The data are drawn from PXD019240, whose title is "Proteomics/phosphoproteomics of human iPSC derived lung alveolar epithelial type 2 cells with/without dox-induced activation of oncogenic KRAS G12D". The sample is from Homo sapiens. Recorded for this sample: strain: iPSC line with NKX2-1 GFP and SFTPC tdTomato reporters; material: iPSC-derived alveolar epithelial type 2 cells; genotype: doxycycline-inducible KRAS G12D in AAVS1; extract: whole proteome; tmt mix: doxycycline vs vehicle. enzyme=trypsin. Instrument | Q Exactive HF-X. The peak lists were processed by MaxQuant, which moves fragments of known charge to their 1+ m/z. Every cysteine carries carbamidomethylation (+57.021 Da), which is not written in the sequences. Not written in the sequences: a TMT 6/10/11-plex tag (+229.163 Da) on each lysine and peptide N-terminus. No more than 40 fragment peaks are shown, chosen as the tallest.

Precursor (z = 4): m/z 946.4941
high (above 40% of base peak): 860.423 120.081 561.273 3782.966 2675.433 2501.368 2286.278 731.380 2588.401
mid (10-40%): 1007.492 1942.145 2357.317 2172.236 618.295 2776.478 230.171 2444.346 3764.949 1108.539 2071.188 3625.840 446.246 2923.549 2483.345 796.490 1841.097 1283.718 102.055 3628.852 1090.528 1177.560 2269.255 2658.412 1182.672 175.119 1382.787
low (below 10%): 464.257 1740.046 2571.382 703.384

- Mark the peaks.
  175.119: y1+, 796.490: y4+, 1182.672: y8+, 1283.718: y9+, 1382.787: y10+, 1740.046: y11+, 1841.097: y12+, 1942.145: y13+, 2071.188: y14+, 2172.236: y15+, 2286.278: y16+, 2357.317: y17+, 2444.346: y18+, 2501.368: y19+, 2588.401: y20+, 2675.433: y21+, 2776.478: y22+, 2923.549: y23+, 446.246: b2+, 561.273: b3+, 618.295: b4+, 731.380: b5+, 860.423: b6+, 1007.492: b7+, 1108.539: b8+, 2269.255: y16-NH3+, 2483.345: y19-H2O+, 2571.382: y20-NH3+, 2658.412: y21-NH3+, 1090.528: b8-H2O+, 1177.560: b9-H2O+, 703.384: a5+, 3782.966: prec+, 102.055: immonium E, 120.081: immonium F, 230.171: cleaved tag

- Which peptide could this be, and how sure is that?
  SEN(+0.98)GLEFTSSGSANTETTKVTGSLETKYR
Assignment confidence: secure
Alternative assignments: none

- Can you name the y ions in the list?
  y1, y4, y8, y9, y10, y11, y12, y13, y14, y15, y16, y17, y18, y19, y20, y21, y22 and y23.

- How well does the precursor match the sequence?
  The calculated m/z is 946.4939, so the error is +0.2 ppm.